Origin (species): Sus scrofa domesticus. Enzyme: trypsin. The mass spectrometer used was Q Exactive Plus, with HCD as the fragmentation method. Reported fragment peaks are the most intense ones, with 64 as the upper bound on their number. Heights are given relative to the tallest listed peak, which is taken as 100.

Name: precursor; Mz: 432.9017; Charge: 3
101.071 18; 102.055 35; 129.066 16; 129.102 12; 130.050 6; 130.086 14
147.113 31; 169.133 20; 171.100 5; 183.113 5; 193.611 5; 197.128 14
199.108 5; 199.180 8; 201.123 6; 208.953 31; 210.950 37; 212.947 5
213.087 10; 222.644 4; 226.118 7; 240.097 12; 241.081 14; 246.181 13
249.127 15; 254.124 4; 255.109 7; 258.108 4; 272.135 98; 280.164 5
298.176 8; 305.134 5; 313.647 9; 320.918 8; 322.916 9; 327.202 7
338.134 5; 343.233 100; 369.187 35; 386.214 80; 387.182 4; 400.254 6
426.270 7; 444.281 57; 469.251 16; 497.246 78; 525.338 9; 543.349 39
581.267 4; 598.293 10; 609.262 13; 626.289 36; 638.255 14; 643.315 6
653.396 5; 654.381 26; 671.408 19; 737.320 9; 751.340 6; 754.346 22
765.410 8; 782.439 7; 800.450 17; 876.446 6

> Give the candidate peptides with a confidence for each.
- RDPQEQVTPVK - near certain

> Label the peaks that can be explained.
| m/z | ion |
|---|---|
| 101.07 | imm. Q |
| 102.06 | imm. E |
| 129.10 | y1-H2O+ |
| 130.09 | y1-NH3+ |
| 147.11 | y1+ |
| 169.13 | PV-CO internal |
| 183.11 | VT-H2O internal |
| 197.13 | PV internal |
| 199.11 | TP internal |
| 201.12 | VT internal |
| 213.09 | DP internal |
| 222.64 | y4++ |
| 226.12 | PQ internal |
| 240.10 | QE-H2O internal |
| 246.18 | y2+ |
| 249.13 | b4++ |
| 254.12 | b2-H2O+ |
| 255.11 | b2-NH3+ |
| 258.11 | QE internal |
| 272.14 | b2+ |
| 280.16 | VTP-H2O internal |
| 298.18 | VTP internal |
| 305.13 | b5-NH3++ |
| 313.65 | b5++ |
| 327.20 | y6-H2O++ |
| 343.23 | y3+ |
| 369.19 | b3+ |
| 426.27 | y4-H2O+ |
| 444.28 | y4+ |
| 469.25 | a4+ |
| 497.25 | b4+ |
| 525.34 | y5-H2O+ |
| 543.35 | y5+ |
| 598.29 | a5+ |
| 609.26 | b5-NH3+ |
| 626.29 | b5+ |
| 653.40 | y6-H2O+ |
| 654.38 | y6-NH3+ |
| 671.41 | y6+ |
| 737.32 | b6-NH3+ |
| 754.35 | b6+ |
| 782.44 | y7-H2O+ |
| 800.45 | y7+ |

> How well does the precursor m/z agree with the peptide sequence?
Error -0.1 ppm vs. calculated m/z 432.9017.

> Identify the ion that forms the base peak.
It is y3+ at m/z 343.233: the last 3 residues (PVK), charge 1+.